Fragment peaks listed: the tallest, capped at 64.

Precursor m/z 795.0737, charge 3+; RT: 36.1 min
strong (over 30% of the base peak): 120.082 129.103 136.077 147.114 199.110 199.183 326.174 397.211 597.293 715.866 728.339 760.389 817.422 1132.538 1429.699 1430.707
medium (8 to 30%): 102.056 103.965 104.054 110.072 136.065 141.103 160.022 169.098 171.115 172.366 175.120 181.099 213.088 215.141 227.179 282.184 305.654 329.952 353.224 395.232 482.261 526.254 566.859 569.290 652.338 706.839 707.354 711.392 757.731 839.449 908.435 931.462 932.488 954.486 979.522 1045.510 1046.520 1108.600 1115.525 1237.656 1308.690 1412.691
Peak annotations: y_1+ +K at 147.114; y_3+ +TF at 395.232; y_6+ +TTY at 760.389; y_7+ +G at 817.422; y_8+ +N at 931.462; y_9+ +N at 1045.510; y_10+ +S at 1132.538; y_13+ +PTV at 1429.699; b_2+ +II at 227.179; b_9+ at 954.486; y_1-H2O+ at 129.103; y_10-NH3+ at 1115.525; y_13-NH3+ at 1412.691; y_13-NH3++ at 706.839; a_2+ at 199.183; int. IPD at 326.174; int. PDLA at 397.211; int. PDLAE at 526.254; int. PDLAEA at 597.293; Imm-E at 102.056; Imm-M at 104.054; Imm-F at 120.082; Imm-Y at 136.077; y_9+ isotope at 1046.520; y_13+ isotope at 1430.707
Best match: IIPDLAEAMPTVSNNGTTYTFK
Conf.: probable, 90%
Other possibilities: none close
Modified residues: none; Molecular formula: C106H167N25O35S; Calculated mass: 2382.1777 Da; Precursor mass error: +9.0 ppm; Taxon: Acididesulfobacillus acetoxydans; Measured neutral mass: 2382.199 Da; Stretches of unproven order: P3-M9, P10-V12, T17-Y19, T20-F21

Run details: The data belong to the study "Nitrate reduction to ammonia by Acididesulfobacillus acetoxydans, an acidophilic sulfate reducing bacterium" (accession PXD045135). The analysed material came from Acididesulfobacillus acetoxydans. Conditions of this sample: strain: DSM 29876; material: cells; medium: anoxic basal medium with glycerol and yeast extract; time: mid-exponential phase; treatment: nitrate as electron acceptor (20 mM nitrate). Proteolytic enzyme: trypsin. Data were collected with HCD fragmentation on Orbitrap Exploris 480.